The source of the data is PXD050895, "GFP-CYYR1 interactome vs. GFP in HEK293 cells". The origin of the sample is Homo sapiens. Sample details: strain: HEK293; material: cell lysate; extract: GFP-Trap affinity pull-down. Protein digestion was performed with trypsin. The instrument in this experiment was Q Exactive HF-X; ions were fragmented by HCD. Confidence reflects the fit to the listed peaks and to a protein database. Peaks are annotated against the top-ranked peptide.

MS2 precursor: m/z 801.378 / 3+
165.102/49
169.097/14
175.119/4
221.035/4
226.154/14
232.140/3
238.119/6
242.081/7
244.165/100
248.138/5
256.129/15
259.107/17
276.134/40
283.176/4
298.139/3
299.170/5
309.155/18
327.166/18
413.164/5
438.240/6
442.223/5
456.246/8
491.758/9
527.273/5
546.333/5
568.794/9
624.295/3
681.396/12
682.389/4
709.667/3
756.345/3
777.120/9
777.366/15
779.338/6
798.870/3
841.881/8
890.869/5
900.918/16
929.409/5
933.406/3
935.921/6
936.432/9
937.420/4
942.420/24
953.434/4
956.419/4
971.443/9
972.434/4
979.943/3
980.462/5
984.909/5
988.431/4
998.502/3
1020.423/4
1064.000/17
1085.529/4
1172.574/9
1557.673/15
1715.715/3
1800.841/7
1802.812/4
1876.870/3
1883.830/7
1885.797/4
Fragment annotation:
mz,ion
244.165,y2
456.246,y4
681.396,y6
998.502,y9
1085.529,y10
1172.574,y11
1800.841,y17
900.918,y17^2+
936.432,y18^2+
979.943,y19^2+
1064.000,y21^2+
709.667,y21^3+
276.134,b2
226.154,y2-18
438.240,y4-18
971.443,y19-17^2+
259.107,b2-17
248.138,a2
169.097,internal PA
238.119,internal PAS-18
256.129,internal PAS
298.139,internal PAE
327.166,internal PASA
413.164,internal PAED
Top hit: FQPASAPAEDCISSSTEPKPDPK
Confidence in the match: fairly high, 90%
Modifications: none | Monoisotopic mass: 2401.1108 Da | Matched intensity: 54% | Source protein: Cytoskeleton-associated protein 5 (CKAP5, Q14008) | Organism: Homo sapiens | Order not fixed by the main ion series: F1-Q2, P3-A4, P7-I12, S15-E17, P18-K19, P20-D21, P22-K23